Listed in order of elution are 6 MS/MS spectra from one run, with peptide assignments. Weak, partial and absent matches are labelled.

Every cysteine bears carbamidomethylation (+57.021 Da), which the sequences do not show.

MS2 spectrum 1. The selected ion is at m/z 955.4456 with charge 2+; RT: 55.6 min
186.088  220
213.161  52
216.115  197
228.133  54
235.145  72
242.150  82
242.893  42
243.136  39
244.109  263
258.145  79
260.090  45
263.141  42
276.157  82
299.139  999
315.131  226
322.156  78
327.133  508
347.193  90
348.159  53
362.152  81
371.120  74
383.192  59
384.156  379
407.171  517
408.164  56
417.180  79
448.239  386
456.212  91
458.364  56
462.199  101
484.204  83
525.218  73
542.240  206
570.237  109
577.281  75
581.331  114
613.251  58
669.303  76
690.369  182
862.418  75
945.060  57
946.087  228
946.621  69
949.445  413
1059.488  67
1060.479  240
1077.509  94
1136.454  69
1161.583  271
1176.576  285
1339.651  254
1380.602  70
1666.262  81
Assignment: YYGWYVQSGDLETAEK picked at isotope +1 [0.90]
Assignments:
276.157: y2
347.193: y3
448.239: y4
577.281: y5
690.369: y6
862.418: y8
949.445: y9
1077.509: y10
1176.576: y11
1339.651: y12
327.133: b2
384.156: b3
570.237: b4
258.145: y2-H2O
1059.488: y10-H2O
1060.479: y10-NH3
299.139: a2
542.240: a4
216.115: GW-CO internal
228.133: VQ internal
235.145: YV-CO internal
243.136: LE internal
244.109: GW internal
260.090: SGD internal
263.141: YV internal
407.171: YGW internal

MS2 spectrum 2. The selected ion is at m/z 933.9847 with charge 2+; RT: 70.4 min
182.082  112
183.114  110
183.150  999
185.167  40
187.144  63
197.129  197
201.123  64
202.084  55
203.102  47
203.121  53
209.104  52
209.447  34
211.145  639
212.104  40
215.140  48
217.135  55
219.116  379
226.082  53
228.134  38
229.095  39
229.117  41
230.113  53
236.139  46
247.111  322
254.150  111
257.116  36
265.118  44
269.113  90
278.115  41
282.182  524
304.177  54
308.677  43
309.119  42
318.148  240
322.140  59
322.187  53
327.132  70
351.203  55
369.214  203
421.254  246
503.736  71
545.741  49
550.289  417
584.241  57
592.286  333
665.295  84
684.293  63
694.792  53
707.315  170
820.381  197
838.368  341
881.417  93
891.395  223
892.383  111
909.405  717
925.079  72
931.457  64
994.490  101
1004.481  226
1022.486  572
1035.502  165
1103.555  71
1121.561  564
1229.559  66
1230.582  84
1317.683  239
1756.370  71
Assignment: ENTQEVHAIVPVPIASY [0.90]
Assignments:
182.082: y1
269.113: y2
550.289: y5
838.368: b7
909.405: b8
1022.486: b9
1121.561: b10
1317.683: b12
322.140: y3-H2O
226.082: b2-H2O
327.132: b3-H2O
891.395: b8-H2O
892.383: b8-NH3
1004.481: b9-H2O
1103.555: b10-H2O
881.417: a8
994.490: a9
282.182: PIA internal
322.187: HAI internal
369.214: PIAS internal
421.254: VHAI internal

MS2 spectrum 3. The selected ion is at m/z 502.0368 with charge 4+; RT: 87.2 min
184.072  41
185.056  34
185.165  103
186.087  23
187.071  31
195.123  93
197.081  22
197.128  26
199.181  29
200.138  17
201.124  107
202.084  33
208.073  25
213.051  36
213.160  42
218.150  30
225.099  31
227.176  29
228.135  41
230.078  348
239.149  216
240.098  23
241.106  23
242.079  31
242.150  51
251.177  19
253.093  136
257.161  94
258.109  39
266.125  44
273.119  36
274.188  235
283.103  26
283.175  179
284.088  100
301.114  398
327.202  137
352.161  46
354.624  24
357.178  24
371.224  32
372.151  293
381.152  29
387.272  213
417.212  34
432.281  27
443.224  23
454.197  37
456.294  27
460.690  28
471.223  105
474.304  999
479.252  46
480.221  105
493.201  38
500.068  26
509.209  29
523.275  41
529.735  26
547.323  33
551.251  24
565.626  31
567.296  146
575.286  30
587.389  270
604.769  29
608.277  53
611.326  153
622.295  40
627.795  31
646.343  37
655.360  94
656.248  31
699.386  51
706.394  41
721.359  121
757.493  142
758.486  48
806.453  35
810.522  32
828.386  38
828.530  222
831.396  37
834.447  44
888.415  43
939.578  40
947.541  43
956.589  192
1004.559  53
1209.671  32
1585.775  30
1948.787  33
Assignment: NDAAVLLVDHQAGLLSLVR picked at isotope +1 [0.99]
Assignments:
274.188: y2
387.272: y3
474.304: y4
587.389: y5
757.493: y7
828.530: y8
956.589: y9
547.323: y10²⁺
230.078: b2
301.114: b3
372.151: b4
471.223: b5
257.161: y2-NH3
456.294: y4-H2O
810.522: y8-H2O
213.051: b2-NH3
283.103: b3-H2O
284.088: b3-NH3
454.197: b5-NH3
202.084: a2
273.119: a3
443.224: a5
185.165: VL-CO internal
187.071: DA internal
199.181: LL-CO internal
201.124: LS internal
213.160: VL internal
225.099: DH-CO internal
227.176: LL internal
242.150: AAV internal
253.093: DH internal
258.109: DAA internal
266.125: HQ internal
352.161: VDH internal
357.178: DAAV internal
381.152: DHQ internal
480.221: VDHQ internal

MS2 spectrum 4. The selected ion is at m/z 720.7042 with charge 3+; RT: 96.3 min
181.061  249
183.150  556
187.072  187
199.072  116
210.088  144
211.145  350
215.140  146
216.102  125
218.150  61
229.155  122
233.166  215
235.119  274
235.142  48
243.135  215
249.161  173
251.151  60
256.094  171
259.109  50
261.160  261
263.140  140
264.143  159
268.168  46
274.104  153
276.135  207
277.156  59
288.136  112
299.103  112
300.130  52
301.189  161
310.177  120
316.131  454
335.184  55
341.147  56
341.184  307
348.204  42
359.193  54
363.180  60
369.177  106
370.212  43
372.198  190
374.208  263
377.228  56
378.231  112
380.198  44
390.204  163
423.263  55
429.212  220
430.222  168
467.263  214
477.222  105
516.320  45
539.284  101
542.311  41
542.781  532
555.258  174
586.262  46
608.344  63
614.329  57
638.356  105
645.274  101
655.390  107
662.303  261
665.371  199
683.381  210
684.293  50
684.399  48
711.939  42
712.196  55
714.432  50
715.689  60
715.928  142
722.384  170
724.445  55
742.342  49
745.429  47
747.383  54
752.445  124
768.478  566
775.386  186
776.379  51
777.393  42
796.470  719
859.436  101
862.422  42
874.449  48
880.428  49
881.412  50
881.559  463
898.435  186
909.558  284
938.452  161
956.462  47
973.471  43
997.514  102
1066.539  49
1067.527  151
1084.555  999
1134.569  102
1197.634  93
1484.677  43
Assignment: ESGIWELFIPGAHNGQLYK picked at isotope +1 [0.90]
Assignments:
310.177: y2
423.263: y3
608.344: y5
722.384: y6
859.436: y7
430.222: y7²⁺
1084.555: y10
542.781: y10²⁺
1197.634: y11
274.104: b3
776.379: b14²⁺
1067.527: y10-NH3
199.072: b2-H2O
256.094: b3-H2O
369.177: b4-H2O
555.258: b5-H2O
684.293: b6-H2O
268.168: IPG internal
300.130: NGQ internal
363.180: PGAH internal
390.204: ELF internal
429.212: IWE internal
477.222: PGAHN internal

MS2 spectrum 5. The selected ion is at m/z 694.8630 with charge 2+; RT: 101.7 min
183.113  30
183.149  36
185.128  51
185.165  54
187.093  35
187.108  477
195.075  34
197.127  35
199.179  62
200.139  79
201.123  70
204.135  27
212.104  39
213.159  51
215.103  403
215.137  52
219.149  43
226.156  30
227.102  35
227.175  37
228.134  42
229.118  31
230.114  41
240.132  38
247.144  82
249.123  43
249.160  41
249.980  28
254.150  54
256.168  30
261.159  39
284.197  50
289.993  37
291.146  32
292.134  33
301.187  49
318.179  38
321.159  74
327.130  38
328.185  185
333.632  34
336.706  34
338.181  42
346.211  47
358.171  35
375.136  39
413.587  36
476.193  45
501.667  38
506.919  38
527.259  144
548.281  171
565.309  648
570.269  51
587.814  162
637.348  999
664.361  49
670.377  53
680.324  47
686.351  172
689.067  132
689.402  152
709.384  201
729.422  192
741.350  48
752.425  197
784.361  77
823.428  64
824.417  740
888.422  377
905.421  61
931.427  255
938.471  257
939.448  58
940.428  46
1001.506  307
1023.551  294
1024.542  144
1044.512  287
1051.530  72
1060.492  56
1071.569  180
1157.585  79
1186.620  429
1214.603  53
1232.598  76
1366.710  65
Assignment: not identified

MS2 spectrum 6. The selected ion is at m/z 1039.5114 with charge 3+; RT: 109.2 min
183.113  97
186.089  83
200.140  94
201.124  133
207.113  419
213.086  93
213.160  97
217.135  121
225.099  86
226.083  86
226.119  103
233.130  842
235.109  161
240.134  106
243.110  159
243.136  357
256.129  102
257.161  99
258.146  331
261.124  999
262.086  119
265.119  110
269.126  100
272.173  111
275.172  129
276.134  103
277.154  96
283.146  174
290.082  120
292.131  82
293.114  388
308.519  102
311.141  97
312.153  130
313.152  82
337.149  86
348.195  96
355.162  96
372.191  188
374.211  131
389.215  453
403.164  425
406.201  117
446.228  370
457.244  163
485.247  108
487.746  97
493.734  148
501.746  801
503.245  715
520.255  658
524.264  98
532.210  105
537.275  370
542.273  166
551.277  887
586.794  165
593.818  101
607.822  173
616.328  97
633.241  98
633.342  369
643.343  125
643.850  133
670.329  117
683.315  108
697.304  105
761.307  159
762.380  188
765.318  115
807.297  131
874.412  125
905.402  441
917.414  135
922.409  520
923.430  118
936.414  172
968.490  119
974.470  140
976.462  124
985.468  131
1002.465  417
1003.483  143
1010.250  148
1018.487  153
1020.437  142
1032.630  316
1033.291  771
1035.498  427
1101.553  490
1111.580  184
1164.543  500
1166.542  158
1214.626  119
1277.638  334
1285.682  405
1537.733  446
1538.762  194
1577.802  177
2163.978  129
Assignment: KLSHTCFQVLAYEPYLELCEIMNQK picked at isotope +2 [0.99]
Assignments:
275.172: y2
389.215: y3
520.255: y4
633.342: y5
762.380: y6
922.409: y7
1035.498: y8
1164.543: y9
1277.638: y10
1537.733: y12
874.412: b7
1002.465: b8
501.746: b8²⁺
1101.553: b9
551.277: b9²⁺
1214.626: b10
607.822: b10²⁺
1285.682: b11
643.343: b11²⁺
1577.802: b13
257.161: y2-H2O
258.146: y2-NH3
372.191: y3-NH3
905.402: y7-NH3
1018.487: y8-NH3
985.468: b8-NH3
542.273: b9-H2O²⁺
183.113: LS-H2O internal
201.124: LS internal
207.113: AY-CO internal
213.160: VL internal
225.099: SH internal
233.130: PY-CO internal
235.109: AY internal
243.110: NQ internal
243.136: LE internal
261.124: PY internal
262.086: TC internal
265.119: YE-CO internal
276.134: FQ internal
277.154: YL internal
290.082: CE internal
293.114: YE internal
348.195: LAY internal
374.211: PYL internal
403.164: ELC internal
406.201: YLE internal
532.210: ELCE internal
643.850: b11²⁺+i

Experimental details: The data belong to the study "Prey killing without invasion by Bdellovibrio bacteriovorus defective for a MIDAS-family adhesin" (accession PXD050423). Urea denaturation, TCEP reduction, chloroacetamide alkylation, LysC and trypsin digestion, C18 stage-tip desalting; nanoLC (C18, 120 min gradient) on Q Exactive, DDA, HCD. The sample: organism: Escherichia coli prey with Bdellovibrio bacteriovorus predator; strain: B. bacteriovorus HD100 Δbd0875 on E. coli S17-1; material: empty bdelloplasts enriched by Percoll gradient; genotype: predator deletion of bd0875 (MIDAS adhesin). Digestion: trypsin. Spectra were acquired by HCD fragmentation; the instrument was Q Exactive.